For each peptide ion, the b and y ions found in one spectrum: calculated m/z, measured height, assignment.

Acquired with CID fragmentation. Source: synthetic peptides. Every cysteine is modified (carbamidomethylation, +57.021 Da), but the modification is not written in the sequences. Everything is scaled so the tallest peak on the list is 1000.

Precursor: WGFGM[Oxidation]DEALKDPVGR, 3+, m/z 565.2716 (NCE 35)
214.6344,40 y4++
232.1404,30 y2+
244.1080,150 b2+
272.1479,20 y5++
331.2088,10 y3+
336.1954,150 y6++
391.1765,80 b3+
392.7374,50 y7++
428.2616,850 y4+
448.1979,10 b4+
492.7773,310 y9++
543.2885,330 y5+
550.2908,180 y10++
623.8085,90 y11++
633.7766,270 b11++
652.3192,810 y12++
671.3835,50 y6+
710.2603,50 b6+
725.8534,1000 y13++
754.3641,900 y14++
839.3029,20 b7+
910.3400,20 b8+
1023.4241,50 b9+

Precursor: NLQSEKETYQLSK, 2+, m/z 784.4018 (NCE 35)
228.1343,25 b2+
234.1448,125 y2+
347.2289,200 y3+
356.1928,225 b3+
443.2249,50 b4+
475.2875,125 y4+
547.2617,50 b9++
572.2675,100 b5+
606.8090,50 y10++
611.2910,100 b10++
638.3508,275 y5+
667.8329,125 b11++
670.8383,525 y11++
700.3624,75 b6+
711.3490,75 b12++
727.3803,400 y12++
739.3985,450 y6+
829.4050,200 b7+
868.4411,625 y7+
930.4527,175 b8+
996.5360,725 y8+
1093.5160,150 b9+
1125.5786,275 y9+
1212.6107,1000 y10+
1221.5746,250 b10+
1334.6587,325 b11+
1340.6692,275 y11+
1421.6907,125 b12+

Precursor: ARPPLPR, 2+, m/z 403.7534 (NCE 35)
175.1190,30 y1+
211.6292,500 b4++
228.1455,280 b2+
272.1717,20 y2+
290.1843,200 y5++
368.2348,20 y6++
385.2558,20 y3+
482.3085,40 y4+
535.3351,130 b5+
579.3613,1000 y5+
632.3879,30 b6+

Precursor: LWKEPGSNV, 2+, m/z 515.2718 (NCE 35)
232.1292,20 y2+
300.1707,400 b2+
327.6841,10 b5++
428.2656,30 b3+
456.7323,140 b8++
458.7298,80 y8++
473.2354,170 y5+
557.3082,140 b4+
602.2780,50 y6+
711.3824,10 b6+
730.3730,1000 y7+
798.4145,30 b7+
912.4574,10 b8+
916.4523,70 y8+